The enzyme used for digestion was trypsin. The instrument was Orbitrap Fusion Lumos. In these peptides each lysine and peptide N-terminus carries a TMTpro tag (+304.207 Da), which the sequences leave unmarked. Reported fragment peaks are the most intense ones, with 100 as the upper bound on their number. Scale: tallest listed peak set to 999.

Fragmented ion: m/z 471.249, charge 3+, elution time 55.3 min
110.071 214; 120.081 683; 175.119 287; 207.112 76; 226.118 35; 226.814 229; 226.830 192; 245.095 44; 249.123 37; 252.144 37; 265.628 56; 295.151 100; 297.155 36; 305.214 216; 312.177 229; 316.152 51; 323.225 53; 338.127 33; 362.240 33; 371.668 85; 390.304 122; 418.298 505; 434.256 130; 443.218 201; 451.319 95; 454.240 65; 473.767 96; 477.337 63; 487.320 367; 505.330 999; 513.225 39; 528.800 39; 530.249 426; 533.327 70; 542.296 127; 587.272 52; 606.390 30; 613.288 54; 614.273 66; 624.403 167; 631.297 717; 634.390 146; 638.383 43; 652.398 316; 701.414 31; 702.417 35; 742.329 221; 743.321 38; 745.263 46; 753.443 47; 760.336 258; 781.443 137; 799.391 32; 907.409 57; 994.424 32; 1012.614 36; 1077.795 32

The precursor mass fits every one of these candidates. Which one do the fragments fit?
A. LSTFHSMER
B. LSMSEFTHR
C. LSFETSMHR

C, that is, LSFETSMHR. The counts of b and y ions that match are 7 for A, 7 for B and 13 for C.

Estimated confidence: 99%
Assigned peaks: y1 +R = 175.12, y2 +H = 312.18, y3 +M = 443.22, y4 +S = 530.25, y4^2 = 265.63, y5 +T = 631.30, y5^2 = 316.15, y6 +E = 760.34, y7 +F = 907.41, b1 +L = 418.30, b2 +S = 505.33, b3 +F = 652.40, b4 +E = 781.44, y2-NH3 = 295.15, y4-NH3 = 513.23, y5-H2O = 613.29, y5-NH3 = 614.27, y6-H2O = 742.33, y6-H2O^2 = 371.67, b2-H2O = 487.32, b3-H2O = 634.39, a1 = 390.30, a2 = 477.34, a3 = 624.40, a4 = 753.44, imm(H) = 110.07, imm(F) = 120.08, whole tag = 305.21